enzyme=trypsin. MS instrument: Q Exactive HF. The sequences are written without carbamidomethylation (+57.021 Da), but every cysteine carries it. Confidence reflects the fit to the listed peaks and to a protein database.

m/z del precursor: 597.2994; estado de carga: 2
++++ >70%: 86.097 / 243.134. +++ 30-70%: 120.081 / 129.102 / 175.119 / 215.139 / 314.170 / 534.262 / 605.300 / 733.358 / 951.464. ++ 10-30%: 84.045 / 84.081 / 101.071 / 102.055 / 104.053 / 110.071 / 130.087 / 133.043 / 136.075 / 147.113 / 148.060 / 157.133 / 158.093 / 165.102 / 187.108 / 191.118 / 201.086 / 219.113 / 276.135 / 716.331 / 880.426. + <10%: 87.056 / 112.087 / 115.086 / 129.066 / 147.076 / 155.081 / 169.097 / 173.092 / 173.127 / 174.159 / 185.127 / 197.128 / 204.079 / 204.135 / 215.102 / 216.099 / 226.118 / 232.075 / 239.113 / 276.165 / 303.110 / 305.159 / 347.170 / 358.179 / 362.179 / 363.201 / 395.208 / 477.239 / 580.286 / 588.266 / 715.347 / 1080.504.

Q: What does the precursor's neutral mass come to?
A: It comes to 1192.584 Da, via (m/z − 1.00728) × 2.

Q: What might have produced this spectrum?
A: LEAFQAGNSTR
How sure: 0.99
Next best: none in contention

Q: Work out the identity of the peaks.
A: 84.045 is E-H2O immonium, 86.097 is L/I immonium, 87.056 is N immonium, 101.071 is Q immonium, 102.055 is E immonium, 112.087 is R-NH3 immonium, 120.081 is F immonium, 129.066 is internal AG, 158.093 is y1-NH3, 173.092 is internal EA-CO, 175.119 is y1, 191.118 is internal AF-CO, 201.086 is internal EA, 215.139 is a2, 219.113 is internal AF, 243.134 is b2, 276.135 is internal FQ, 276.165 is y2, 314.170 is b3, 347.170 is internal AFQ, 358.179 is y7-H2O++, 363.201 is y3, 477.239 is y4, 534.262 is y5, 605.300 is y6, 715.347 is y7-H2O, 716.331 is y7-NH3, 733.358 is y7, 880.426 is y8, 951.464 is y9, 1080.504 is y10

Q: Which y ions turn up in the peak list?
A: y1, y2, y3, y4, y5, y6, y7, y8, y9 and y10.